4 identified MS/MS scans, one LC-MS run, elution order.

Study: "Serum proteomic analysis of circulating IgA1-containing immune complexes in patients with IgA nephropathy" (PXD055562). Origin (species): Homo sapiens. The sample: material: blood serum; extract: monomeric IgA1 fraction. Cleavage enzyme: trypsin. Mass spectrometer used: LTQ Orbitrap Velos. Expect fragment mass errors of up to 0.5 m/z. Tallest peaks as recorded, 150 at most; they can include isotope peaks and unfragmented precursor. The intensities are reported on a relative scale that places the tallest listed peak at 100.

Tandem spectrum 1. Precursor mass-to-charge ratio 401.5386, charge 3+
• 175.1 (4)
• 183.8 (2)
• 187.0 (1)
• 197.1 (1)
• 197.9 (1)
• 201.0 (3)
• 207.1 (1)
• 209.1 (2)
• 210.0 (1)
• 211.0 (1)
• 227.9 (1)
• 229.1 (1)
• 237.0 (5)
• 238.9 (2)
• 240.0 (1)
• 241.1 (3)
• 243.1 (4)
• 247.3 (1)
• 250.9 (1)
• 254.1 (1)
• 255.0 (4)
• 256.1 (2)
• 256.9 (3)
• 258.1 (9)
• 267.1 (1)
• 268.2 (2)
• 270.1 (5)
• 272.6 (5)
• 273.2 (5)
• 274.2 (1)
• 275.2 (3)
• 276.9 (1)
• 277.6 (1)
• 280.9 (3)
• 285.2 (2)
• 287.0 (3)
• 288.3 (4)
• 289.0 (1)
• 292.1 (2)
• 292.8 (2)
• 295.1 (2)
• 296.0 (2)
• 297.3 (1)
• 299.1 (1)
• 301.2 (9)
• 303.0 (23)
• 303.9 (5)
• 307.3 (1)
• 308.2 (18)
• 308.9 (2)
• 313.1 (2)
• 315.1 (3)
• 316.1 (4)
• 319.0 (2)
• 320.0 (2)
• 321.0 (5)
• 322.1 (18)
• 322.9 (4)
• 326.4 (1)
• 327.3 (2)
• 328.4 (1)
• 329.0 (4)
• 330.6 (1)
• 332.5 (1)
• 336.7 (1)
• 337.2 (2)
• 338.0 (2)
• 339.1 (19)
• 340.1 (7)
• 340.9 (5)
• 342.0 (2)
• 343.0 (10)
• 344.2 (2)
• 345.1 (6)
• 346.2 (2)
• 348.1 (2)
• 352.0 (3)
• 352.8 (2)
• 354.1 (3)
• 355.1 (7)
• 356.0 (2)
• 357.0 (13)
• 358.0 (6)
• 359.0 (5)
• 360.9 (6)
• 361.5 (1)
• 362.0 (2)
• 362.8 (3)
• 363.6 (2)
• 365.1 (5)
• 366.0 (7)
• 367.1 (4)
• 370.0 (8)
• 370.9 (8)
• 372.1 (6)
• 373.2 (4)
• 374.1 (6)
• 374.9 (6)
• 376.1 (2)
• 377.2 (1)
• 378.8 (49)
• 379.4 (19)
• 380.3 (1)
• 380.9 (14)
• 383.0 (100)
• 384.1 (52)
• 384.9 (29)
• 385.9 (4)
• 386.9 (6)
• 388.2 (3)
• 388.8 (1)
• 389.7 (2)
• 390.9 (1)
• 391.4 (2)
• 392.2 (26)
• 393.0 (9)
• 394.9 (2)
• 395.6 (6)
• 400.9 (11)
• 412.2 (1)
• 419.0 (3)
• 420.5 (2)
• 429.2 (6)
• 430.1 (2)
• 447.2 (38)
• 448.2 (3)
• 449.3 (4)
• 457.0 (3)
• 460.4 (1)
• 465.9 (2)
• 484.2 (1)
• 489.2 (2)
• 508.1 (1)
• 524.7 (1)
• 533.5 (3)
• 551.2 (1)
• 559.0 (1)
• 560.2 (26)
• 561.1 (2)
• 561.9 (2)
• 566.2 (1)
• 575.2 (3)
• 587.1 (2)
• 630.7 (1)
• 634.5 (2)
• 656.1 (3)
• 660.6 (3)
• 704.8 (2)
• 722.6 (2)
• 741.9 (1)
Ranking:
1. HGDHPVANSLR - 0.99
Explained intensity: 17%
Assignments: 175.1 is y1 | 288.3 is y2 | 322.1 is b6²⁺ | 378.8 is y7²⁺ | 447.2 is b4 or y8²⁺ | 489.2 is y4 | 560.2 is y5 | 561.1 is y5 isotope

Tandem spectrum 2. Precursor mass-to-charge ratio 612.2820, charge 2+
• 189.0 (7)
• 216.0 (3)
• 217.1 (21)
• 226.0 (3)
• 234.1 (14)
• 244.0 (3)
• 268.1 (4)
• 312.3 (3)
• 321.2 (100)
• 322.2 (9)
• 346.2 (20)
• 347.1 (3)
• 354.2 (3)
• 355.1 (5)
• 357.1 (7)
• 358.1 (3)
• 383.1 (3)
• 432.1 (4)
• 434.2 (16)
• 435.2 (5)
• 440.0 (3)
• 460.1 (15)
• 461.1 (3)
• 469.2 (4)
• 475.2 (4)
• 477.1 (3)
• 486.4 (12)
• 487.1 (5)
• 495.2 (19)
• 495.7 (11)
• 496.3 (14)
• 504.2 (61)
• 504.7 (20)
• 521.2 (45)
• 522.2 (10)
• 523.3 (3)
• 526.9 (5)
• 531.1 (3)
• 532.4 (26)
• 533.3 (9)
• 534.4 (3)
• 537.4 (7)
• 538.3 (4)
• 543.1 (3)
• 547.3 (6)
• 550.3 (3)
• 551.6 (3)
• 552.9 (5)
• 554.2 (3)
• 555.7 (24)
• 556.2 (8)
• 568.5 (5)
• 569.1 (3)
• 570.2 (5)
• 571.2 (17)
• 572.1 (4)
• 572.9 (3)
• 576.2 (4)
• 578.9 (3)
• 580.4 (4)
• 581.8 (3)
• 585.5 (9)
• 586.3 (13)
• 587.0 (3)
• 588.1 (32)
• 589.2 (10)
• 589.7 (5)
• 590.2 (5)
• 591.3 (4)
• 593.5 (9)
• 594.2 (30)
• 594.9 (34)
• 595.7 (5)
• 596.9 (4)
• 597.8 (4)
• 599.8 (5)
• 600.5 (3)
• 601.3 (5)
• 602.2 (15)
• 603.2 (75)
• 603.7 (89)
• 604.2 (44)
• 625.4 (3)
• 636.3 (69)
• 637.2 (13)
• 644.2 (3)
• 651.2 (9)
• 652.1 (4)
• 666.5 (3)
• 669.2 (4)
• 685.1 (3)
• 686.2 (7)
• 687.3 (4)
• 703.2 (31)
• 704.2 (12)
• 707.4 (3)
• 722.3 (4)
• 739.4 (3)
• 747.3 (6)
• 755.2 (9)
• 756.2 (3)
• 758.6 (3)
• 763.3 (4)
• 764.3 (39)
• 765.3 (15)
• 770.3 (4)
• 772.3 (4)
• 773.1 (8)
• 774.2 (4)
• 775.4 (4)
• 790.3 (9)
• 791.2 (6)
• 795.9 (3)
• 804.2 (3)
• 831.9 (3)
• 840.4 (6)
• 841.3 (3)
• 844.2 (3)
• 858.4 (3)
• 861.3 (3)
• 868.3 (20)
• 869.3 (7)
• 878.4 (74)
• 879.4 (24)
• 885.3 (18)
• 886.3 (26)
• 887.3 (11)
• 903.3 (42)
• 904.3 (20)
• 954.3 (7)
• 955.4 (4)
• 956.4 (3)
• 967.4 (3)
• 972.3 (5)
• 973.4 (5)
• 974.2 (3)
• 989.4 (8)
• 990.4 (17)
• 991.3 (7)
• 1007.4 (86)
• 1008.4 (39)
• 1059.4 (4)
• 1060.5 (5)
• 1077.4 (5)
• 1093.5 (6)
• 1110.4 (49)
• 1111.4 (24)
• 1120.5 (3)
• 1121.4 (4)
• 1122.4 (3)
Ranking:
1. ICENQDSISSK - 0.99
Explained intensity: 63%
Assignments: 189.0 is a2 | 216.0 is y2-H2O | 217.1 is b2 | 234.1 is y2 | 321.2 is y3 | 346.2 is b3 | 432.1 is a4 | 434.2 is y4 | 435.2 is y4 isotope | 460.1 is b4 | 461.1 is b4 isotope | 504.2 is y9²⁺ | 521.2 is y5 | 522.2 is y5 isotope | 555.7 is y10²⁺ | 570.2 is b5-H2O | 571.2 is b5-NH3 | 572.1 is b5-NH3 isotope | 588.1 is b5 | 589.2 is b5 isotope | 603.7 is precursor-H2O²⁺ | 636.3 is y6 | 637.2 is y6 isotope | 686.2 is b6-NH3 | 687.3 is b6-NH3 isotope | 703.2 is b6 | 704.2 is b6 isotope | 747.3 is y7-NH3 | 764.3 is y7 | 765.3 is y7 isotope | 772.3 is b7-H2O | 773.1 is b7-NH3 | 774.2 is b7-NH3 isotope | 790.3 is b7 | 791.2 is b7 isotope | 878.4 is y8 | 879.4 is y8 isotope | 885.3 is b8-H2O | 886.3 is b8-NH3 | 887.3 is b8-NH3 isotope | 903.3 is b8 | 904.3 is b8 isotope | 989.4 is y9-H2O | 990.4 is b9 | 991.3 is b9 isotope | 1007.4 is y9 | 1008.4 is y9 isotope | 1059.4 is b10-H2O | 1077.4 is b10 | 1110.4 is y10 | 1111.4 is y10 isotope

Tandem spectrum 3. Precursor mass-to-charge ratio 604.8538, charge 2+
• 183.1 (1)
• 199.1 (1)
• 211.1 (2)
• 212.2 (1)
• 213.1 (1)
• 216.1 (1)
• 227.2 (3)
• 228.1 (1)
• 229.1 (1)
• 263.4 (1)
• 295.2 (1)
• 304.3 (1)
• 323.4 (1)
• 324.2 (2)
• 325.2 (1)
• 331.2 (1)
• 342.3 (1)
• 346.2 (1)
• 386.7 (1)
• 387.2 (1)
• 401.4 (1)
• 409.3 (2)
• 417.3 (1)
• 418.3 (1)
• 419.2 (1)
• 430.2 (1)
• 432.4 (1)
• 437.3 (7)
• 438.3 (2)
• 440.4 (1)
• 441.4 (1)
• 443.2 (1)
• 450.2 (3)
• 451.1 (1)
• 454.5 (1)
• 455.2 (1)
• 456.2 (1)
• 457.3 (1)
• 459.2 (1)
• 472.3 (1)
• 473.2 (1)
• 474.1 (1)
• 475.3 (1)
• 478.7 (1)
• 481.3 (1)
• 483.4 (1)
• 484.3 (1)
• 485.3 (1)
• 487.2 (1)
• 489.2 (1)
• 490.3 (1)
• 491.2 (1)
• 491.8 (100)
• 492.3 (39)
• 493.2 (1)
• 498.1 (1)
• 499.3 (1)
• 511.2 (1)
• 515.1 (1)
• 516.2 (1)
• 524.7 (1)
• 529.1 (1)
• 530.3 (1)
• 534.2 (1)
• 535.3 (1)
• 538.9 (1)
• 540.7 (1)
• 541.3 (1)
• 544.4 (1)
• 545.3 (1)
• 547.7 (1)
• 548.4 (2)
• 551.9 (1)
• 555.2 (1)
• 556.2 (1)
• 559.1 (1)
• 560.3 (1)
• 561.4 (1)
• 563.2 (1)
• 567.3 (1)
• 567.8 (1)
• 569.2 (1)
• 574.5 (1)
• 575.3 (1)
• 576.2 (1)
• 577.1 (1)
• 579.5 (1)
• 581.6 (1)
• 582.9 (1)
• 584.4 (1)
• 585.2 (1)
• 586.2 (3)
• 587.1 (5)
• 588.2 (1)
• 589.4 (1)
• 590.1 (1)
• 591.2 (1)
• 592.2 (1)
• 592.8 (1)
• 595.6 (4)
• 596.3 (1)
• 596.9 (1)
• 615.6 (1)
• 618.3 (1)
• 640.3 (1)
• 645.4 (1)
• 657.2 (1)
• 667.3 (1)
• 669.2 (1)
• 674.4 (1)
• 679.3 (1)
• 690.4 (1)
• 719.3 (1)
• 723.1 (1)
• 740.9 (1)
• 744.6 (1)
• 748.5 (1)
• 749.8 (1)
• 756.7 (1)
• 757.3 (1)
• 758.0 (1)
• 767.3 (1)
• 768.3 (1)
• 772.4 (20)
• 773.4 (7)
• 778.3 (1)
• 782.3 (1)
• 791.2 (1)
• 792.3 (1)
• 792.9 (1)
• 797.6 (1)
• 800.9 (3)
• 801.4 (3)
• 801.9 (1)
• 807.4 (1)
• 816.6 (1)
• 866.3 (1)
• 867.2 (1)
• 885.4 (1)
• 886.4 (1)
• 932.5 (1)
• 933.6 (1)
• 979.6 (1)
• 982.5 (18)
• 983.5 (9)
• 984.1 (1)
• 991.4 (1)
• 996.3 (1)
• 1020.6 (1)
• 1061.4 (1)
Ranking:
1. ILPLPGQSVER - 0.90
Explained intensity: 59%
Assignments: 227.2 is b2 | 324.2 is b3 | 409.3 is a4 | 437.3 is b4 | 438.3 is b4 isotope | 491.8 is y9²⁺ | 772.4 is y7 | 773.4 is y7 isotope | 982.5 is y9 | 983.5 is y9 isotope

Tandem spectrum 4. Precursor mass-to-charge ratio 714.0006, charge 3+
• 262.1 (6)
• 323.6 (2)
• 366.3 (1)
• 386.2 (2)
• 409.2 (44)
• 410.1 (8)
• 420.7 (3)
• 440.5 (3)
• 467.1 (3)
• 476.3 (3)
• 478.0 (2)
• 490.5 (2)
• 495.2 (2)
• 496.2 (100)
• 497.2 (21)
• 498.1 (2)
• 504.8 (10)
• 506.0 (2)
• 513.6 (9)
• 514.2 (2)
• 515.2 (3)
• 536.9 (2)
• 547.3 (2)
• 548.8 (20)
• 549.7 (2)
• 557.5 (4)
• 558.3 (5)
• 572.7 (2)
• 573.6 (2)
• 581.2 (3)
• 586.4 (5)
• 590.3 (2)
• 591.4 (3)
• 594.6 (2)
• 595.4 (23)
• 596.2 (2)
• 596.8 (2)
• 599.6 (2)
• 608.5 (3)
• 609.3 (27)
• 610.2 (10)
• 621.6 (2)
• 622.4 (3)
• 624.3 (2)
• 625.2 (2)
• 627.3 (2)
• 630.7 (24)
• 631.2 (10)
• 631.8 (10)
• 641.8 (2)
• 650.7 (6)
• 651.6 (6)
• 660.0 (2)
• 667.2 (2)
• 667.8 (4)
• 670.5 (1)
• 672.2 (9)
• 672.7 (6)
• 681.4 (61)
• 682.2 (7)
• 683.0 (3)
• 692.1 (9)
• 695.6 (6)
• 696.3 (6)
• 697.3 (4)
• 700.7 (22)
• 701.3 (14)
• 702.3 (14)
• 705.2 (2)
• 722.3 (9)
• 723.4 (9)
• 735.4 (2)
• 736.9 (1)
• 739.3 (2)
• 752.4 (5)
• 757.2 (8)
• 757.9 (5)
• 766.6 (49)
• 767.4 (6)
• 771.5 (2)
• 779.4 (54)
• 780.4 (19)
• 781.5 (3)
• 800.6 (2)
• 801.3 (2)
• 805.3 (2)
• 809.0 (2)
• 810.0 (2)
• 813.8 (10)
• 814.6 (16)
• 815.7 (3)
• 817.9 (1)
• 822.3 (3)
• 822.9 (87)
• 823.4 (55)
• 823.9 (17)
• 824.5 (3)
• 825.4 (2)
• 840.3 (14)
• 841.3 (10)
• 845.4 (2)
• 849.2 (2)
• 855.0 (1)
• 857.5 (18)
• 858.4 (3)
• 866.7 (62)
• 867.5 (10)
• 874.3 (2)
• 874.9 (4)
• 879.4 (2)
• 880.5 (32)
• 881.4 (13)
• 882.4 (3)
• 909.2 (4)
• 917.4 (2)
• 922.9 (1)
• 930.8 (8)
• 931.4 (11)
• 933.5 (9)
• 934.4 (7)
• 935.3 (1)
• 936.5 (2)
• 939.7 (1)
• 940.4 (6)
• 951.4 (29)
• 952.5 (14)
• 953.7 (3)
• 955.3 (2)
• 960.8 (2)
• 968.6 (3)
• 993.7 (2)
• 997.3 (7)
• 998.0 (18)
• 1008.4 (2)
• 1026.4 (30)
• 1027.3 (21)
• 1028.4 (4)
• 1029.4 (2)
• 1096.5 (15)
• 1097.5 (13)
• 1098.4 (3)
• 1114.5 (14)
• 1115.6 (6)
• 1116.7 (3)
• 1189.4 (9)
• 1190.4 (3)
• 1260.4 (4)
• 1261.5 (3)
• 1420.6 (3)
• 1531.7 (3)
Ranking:
1. HDLEEDTWYATGILSFDK - 0.99
Explained intensity: 66%
Assignments: 262.1 is y2 | 409.2 is y3 | 410.1 is y3 isotope | 476.3 is y9²⁺ | 496.2 is y4 | 497.2 is y4 isotope | 513.6 is b8²⁺ | 548.8 is y10-H2O²⁺ | 591.4 is y5-H2O | 595.4 is b9²⁺ | 609.3 is y5 | 610.2 is y5 isotope | 624.3 is b5 | 630.7 is b10²⁺ | 672.2 is b11-H2O²⁺ | 681.4 is b11²⁺ | 700.7 is b12-H2O²⁺ | 722.3 is y6 | 739.3 is b6 | 757.2 is b13-H2O²⁺ | 766.6 is b13²⁺ | 779.4 is y7 | 780.4 is y7 isotope | 814.6 is y14-H2O²⁺ or b14-NH3²⁺ | 822.3 is b7-H2O | 822.9 is b14²⁺ | 840.3 is b7 | 857.5 is b15-H2O²⁺ | 866.7 is b15²⁺ | 880.5 is y8 | 881.4 is y8 isotope | 931.4 is b16-H2O²⁺ or b16-NH3²⁺ | 933.5 is y9-H2O | 934.4 is y9-H2O isotope | 951.4 is y9 | 952.5 is y9 isotope | 1008.4 is b8-H2O | 1026.4 is b8 | 1027.3 is b8 isotope | 1114.5 is y10 | 1115.6 is y10 isotope | 1189.4 is b9 | 1190.4 is b9 isotope | 1260.4 is b10 | 1261.5 is b10 isotope | 1531.7 is b13